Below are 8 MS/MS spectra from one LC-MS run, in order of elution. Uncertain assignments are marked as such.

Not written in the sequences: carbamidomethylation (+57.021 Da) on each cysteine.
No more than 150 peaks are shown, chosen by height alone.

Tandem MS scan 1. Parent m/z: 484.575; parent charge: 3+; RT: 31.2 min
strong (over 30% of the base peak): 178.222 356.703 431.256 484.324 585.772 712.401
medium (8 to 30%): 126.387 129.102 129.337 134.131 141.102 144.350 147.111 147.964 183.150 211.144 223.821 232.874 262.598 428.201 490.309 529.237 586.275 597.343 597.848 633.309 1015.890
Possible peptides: no reliable match

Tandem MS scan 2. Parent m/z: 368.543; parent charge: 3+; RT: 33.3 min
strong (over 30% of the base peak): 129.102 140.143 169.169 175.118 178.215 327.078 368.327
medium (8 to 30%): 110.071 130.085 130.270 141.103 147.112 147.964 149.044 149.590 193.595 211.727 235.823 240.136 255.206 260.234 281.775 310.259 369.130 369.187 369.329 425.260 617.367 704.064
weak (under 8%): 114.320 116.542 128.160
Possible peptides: not identified

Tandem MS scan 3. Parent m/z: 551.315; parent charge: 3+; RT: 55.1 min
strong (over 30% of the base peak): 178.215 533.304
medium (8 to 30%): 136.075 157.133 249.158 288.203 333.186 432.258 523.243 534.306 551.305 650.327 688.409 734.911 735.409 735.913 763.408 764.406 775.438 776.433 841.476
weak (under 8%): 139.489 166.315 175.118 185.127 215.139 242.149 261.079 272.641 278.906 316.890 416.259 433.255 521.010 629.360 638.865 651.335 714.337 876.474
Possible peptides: unassigned

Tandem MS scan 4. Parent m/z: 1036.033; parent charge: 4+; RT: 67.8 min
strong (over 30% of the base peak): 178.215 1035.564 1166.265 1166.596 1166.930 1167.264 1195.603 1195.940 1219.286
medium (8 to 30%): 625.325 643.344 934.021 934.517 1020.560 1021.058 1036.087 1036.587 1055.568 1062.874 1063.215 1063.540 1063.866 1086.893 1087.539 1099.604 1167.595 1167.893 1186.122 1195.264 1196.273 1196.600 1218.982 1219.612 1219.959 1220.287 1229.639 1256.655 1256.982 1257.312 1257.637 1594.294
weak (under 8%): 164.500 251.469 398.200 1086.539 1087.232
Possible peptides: unknown

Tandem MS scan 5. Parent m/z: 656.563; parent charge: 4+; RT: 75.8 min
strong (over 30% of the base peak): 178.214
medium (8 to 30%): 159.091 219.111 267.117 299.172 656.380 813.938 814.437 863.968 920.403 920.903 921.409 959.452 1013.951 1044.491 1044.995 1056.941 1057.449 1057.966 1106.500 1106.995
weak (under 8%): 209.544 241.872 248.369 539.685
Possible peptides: not identified

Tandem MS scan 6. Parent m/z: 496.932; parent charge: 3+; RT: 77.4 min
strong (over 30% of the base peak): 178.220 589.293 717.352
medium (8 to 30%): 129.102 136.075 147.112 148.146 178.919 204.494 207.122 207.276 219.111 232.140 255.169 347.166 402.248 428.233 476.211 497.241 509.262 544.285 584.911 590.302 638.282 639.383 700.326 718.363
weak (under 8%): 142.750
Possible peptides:
#1 AFQDLLDQVGGLGR, probability 65%
Ions assigned:
- 232.140: y2
- 402.248: y4
- 219.111: b2
- 347.166: b3

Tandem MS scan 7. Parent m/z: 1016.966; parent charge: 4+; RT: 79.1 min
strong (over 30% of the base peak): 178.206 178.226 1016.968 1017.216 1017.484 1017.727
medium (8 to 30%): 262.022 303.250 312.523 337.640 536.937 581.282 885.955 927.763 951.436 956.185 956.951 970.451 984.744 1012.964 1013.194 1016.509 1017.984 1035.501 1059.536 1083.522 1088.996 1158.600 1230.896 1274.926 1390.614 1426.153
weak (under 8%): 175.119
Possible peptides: unassigned

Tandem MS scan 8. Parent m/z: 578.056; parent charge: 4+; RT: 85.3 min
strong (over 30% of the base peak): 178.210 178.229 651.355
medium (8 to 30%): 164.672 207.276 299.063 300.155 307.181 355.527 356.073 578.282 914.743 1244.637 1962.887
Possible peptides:
#1 LGELSDKIGSTIDDTISK[GG]FR, probability 60%
Ions assigned:
- 651.355: y4
- 300.155: b3

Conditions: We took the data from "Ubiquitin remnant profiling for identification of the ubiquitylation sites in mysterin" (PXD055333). The sample is from Homo sapiens. The sample: strain: HEK293T; material: cells; genotype: mysterin ATPase mutant (K2426A/K2775A) overexpression; extract: K-ε-GG ubiquitin remnant peptide enrichment. Proteins were proteolysed with trypsin. MS2 spectra: HCD, acquired on Orbitrap Fusion Lumos.